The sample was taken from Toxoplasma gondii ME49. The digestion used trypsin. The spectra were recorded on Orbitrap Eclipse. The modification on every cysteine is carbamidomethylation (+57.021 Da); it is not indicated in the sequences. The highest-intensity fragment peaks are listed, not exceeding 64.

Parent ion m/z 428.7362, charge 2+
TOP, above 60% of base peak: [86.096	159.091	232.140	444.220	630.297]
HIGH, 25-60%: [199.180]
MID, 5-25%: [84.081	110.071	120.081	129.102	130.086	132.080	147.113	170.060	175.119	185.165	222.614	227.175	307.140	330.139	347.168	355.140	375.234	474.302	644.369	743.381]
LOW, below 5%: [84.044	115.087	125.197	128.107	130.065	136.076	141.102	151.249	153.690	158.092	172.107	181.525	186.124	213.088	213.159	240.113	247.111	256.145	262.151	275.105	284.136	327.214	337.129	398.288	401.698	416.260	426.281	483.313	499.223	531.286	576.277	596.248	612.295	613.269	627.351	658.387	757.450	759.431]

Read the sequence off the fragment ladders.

With m/z 428.7362 and charge 2+, the precursor has a neutral mass of 855.458 Da.

Stepping through the y ions from the C-terminus, beginning from water plus a proton (19.018):
y1 175.119: +156.101 = R
y2 232.140: +57.021 = G
y3 347.168: +115.028 = D
y4 444.220: +97.052 = P
y5 630.297: +186.077 = W
y6 743.381: +113.084 = L/I
Delta (MH+ - last y): 113.08 = L/I

The matched peptide is LIWPDGR, calculated mass 855.460 Da. The mass differences alone cannot distinguish L from I.

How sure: 0.99
Peak assignments: 86.096 (imm L/I), 158.092 (y1-NH3), 159.091 (imm W), 175.119 (y1), 199.180 (a2), 213.088 (int(PD)), 222.614 (y4²⁺), 227.175 (b2), 232.140 (y2), 307.140 (y5-NH3²⁺), 330.139 (y3-NH3), 347.168 (y3), 444.220 (y4), 612.295 (y5-H2O), 613.269 (y5-NH3), 630.297 (y5), 743.381 (y6)